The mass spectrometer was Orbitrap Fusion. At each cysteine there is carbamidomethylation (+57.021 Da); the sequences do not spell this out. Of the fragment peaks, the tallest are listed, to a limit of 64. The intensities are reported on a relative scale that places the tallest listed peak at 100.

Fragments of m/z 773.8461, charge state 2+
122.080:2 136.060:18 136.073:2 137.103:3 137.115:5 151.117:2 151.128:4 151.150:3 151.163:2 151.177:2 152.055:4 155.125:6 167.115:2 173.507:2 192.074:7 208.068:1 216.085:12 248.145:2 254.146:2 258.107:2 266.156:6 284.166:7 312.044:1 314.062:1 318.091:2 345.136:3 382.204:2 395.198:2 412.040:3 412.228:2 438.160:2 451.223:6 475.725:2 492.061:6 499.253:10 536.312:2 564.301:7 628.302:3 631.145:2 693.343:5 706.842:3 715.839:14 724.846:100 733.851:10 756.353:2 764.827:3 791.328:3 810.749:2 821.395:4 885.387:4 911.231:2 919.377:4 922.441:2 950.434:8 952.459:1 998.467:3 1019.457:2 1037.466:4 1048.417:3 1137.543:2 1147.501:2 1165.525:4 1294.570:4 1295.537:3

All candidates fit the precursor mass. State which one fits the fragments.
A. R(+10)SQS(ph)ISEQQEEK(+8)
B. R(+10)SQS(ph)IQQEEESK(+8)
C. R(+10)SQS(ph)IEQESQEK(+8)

Option C, R(+10)SQS(ph)IEQESQEK(+8).

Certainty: firm
Annotation:
155.13	y1 +K(+8)
284.17	y2 +E
412.23	y3 +Q
499.25	y4 +S
628.30	y5 +E
756.35	y6 +Q
885.39	y7 +E
998.47	y8 +I
254.15	b2 +R(+10)S
382.20	b3 +Q
791.33	b6 +S(ph)IE
919.38	b7 +Q
1048.42	b8 +E
137.12	y1-H2O
266.16	y2-H2O
395.20	y3-NH3
451.22	b4-H3PO4
564.30	b5-H3PO4
693.34	b6-H3PO4
821.40	b7-H3PO4
950.43	b8-H3PO4
475.73	b8-H3PO4++
1037.47	b9-H3PO4
1165.53	b10-H3PO4
1294.57	b11-H3PO4
724.85	prec-H3PO4++
764.83	prec-H2O++
258.11	internal EQ
345.14	internal QES